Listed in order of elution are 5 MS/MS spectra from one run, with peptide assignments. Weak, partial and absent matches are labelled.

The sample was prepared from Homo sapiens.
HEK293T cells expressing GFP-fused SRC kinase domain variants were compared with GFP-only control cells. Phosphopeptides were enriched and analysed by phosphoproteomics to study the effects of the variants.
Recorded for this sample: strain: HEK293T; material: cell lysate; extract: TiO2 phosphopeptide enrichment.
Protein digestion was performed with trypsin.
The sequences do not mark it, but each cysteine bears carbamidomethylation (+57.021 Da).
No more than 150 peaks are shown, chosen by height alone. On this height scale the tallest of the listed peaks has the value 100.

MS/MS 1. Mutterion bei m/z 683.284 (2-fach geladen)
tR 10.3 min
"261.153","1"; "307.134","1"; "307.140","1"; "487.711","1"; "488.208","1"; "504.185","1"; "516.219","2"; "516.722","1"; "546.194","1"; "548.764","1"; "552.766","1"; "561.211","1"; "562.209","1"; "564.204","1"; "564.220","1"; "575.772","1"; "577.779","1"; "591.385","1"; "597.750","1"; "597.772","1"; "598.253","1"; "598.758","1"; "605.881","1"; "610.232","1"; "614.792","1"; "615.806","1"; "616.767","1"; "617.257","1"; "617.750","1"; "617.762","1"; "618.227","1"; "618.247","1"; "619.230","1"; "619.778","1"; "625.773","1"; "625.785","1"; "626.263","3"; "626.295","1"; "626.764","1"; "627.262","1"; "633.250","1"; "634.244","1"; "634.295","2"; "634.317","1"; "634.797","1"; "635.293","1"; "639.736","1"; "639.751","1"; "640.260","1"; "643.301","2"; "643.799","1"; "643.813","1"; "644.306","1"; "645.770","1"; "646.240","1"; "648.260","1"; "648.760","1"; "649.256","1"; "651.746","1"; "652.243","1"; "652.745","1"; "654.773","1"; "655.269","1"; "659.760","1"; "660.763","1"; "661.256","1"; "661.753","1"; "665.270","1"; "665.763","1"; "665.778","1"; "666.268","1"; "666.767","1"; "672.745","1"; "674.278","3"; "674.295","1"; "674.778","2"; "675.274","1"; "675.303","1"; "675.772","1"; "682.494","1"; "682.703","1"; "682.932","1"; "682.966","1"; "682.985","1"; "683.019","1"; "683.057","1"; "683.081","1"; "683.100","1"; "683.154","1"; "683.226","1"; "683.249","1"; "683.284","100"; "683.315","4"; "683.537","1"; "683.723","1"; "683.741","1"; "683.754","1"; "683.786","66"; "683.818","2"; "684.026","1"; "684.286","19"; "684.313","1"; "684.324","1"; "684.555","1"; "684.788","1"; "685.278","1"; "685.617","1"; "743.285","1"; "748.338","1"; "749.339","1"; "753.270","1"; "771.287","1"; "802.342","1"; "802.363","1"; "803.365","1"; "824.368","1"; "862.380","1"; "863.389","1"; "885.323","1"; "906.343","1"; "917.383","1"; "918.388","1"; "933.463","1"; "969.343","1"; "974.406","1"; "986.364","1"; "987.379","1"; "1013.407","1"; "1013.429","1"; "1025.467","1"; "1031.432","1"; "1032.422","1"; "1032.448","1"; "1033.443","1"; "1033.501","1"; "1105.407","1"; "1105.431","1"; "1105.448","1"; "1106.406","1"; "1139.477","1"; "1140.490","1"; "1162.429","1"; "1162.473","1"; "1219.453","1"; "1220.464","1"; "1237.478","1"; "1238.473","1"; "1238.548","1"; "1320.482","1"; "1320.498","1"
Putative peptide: no reliable match

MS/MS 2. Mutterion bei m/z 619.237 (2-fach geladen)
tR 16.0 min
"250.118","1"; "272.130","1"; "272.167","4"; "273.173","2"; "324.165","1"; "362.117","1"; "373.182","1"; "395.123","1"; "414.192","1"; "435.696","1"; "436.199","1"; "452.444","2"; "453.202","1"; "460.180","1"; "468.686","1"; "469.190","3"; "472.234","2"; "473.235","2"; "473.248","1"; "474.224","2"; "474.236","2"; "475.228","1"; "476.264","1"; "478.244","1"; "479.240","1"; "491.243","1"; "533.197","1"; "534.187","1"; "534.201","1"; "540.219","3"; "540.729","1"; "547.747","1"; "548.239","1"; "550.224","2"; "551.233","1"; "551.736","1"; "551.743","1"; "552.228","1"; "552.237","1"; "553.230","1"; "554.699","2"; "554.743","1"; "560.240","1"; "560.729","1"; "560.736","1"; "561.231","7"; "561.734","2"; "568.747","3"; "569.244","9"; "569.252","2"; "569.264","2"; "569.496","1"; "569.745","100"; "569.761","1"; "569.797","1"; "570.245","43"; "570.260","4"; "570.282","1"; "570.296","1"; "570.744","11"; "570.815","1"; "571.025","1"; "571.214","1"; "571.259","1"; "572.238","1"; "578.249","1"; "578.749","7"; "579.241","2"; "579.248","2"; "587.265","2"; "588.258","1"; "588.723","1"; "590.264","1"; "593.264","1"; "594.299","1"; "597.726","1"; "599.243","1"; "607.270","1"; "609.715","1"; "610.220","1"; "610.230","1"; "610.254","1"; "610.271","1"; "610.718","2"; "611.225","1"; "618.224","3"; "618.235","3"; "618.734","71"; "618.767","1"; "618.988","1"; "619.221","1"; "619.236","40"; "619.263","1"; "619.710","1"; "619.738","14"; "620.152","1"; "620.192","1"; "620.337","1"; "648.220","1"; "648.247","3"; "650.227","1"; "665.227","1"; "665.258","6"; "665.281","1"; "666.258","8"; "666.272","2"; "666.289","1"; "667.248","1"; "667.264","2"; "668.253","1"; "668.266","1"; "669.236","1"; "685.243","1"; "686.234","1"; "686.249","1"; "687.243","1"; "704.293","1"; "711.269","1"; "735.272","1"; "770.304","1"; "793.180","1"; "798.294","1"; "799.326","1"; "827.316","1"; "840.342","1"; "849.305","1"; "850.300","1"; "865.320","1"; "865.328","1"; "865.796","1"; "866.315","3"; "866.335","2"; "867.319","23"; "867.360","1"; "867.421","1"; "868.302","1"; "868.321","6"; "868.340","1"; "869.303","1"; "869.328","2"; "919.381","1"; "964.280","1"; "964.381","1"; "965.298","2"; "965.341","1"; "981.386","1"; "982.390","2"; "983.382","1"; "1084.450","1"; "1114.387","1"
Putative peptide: S[+79.9663]DRETGAS[+79.9663]VR
P(correct): 30%
Lower-ranked matches: anything else (prob. 70%)
Annotation: 619.24 (p++); 619.74 (p++ M+1); 569.24 (y5+); 866.32 (b8-H3PO4+); 610.72 (p-NH3++); 552.23 (y5-NH3+); 669.24 (b5+); 610.23 (p-H2O++); 964.28 (b8+); 799.33 (y7+)

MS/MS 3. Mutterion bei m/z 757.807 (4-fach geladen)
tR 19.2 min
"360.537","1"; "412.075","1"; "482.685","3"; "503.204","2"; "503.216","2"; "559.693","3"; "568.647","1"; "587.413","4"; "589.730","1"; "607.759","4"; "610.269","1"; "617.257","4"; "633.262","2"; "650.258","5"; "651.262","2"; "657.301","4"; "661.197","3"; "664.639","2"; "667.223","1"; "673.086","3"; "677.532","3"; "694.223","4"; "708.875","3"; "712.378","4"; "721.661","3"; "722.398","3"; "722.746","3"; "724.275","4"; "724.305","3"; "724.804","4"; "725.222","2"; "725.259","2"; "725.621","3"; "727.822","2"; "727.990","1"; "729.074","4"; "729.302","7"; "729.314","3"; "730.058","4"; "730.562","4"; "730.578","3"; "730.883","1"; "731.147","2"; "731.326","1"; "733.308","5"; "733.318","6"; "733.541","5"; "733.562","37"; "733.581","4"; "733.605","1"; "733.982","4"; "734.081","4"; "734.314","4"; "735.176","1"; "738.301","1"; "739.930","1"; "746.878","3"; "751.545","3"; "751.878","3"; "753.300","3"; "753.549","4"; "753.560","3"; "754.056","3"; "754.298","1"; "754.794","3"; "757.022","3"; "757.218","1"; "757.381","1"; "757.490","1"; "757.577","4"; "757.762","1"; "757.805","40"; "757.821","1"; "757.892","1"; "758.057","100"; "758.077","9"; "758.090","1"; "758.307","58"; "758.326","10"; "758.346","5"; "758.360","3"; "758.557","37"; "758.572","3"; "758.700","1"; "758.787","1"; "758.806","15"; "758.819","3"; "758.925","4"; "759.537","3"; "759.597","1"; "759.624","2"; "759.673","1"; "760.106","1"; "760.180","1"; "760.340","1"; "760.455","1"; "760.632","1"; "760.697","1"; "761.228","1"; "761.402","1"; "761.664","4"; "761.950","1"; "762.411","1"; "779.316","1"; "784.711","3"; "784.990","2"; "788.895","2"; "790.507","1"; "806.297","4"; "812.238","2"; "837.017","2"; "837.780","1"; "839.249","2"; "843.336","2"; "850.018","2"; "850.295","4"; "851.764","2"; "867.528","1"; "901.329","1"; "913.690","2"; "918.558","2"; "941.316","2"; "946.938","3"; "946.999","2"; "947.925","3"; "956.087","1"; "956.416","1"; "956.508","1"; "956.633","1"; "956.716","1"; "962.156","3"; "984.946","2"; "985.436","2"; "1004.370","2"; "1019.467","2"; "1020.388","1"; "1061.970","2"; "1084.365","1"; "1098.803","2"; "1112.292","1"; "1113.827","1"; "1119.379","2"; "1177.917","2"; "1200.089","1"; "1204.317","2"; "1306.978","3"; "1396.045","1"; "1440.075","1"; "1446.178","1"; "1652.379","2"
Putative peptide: none found

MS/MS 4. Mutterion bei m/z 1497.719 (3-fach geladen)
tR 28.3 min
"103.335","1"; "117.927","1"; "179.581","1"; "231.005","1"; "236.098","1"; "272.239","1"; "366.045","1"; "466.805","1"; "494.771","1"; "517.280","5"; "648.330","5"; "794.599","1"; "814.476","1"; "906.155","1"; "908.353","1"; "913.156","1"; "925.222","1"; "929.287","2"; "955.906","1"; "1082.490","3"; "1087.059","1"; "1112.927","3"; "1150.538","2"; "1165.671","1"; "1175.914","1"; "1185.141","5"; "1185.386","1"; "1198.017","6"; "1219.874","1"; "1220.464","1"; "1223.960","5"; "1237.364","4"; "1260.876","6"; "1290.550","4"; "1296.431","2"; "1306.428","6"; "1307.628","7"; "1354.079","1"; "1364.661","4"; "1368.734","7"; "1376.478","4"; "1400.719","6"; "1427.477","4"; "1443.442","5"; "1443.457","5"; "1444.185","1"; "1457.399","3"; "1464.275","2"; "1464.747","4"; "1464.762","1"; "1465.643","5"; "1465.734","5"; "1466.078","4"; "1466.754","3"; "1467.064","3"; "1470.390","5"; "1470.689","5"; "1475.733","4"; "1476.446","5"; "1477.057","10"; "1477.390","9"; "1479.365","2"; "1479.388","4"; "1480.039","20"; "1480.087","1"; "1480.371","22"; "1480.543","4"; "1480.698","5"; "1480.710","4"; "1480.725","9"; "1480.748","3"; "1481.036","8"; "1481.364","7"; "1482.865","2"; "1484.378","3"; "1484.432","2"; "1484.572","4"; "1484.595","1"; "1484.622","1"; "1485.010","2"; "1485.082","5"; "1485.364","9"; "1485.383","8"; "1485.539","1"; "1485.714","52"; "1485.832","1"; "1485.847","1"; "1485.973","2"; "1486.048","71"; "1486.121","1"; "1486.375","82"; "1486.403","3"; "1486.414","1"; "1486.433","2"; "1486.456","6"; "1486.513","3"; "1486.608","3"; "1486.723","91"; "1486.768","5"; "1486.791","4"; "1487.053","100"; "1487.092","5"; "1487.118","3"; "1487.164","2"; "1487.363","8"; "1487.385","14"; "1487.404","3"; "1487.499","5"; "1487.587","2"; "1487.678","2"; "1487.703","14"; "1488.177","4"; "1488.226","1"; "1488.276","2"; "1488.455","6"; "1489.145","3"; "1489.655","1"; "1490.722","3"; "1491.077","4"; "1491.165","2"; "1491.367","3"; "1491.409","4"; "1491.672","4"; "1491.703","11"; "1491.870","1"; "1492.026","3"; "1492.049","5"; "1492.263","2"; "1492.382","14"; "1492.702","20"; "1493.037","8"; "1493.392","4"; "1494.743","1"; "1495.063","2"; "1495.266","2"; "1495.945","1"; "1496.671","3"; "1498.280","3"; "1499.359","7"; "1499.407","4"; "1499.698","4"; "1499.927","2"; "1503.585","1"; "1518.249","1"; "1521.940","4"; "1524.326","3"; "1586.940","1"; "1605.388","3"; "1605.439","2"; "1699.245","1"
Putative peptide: unassigned

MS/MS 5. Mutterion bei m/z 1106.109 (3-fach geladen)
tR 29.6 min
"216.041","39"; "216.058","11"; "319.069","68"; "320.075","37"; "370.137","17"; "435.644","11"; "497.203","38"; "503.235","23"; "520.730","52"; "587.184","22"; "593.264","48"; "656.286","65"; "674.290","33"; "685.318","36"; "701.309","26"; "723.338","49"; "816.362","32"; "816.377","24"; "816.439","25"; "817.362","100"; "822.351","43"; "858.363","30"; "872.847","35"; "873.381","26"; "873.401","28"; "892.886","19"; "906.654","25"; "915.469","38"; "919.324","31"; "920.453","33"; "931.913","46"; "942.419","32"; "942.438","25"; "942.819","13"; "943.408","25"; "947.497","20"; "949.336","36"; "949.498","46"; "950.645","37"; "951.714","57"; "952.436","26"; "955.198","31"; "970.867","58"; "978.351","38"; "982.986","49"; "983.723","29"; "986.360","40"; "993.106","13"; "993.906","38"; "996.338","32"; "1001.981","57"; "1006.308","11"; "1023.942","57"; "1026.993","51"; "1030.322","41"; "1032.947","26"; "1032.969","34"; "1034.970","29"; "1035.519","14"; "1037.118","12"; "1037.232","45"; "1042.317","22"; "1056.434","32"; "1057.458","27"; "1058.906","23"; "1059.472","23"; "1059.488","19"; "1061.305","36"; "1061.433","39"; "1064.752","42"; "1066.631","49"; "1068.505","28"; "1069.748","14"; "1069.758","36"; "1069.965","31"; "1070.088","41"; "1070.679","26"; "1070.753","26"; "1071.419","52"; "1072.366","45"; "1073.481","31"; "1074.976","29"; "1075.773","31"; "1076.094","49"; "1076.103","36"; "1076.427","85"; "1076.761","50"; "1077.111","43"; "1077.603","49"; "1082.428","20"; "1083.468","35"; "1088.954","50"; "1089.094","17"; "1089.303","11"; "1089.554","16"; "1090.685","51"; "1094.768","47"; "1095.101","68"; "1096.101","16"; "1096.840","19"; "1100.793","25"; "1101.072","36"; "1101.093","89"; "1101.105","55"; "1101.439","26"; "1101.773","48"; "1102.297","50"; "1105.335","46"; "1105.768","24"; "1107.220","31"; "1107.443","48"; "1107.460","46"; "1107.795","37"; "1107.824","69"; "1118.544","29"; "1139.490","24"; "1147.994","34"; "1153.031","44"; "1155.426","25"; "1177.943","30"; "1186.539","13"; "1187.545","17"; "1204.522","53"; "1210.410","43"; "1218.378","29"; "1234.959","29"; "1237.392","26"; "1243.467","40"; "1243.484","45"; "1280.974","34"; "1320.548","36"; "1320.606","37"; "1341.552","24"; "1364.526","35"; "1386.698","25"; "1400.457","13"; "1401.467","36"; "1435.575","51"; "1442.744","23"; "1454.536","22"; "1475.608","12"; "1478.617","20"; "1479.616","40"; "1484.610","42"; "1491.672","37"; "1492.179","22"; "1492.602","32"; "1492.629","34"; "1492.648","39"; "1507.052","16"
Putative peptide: unidentified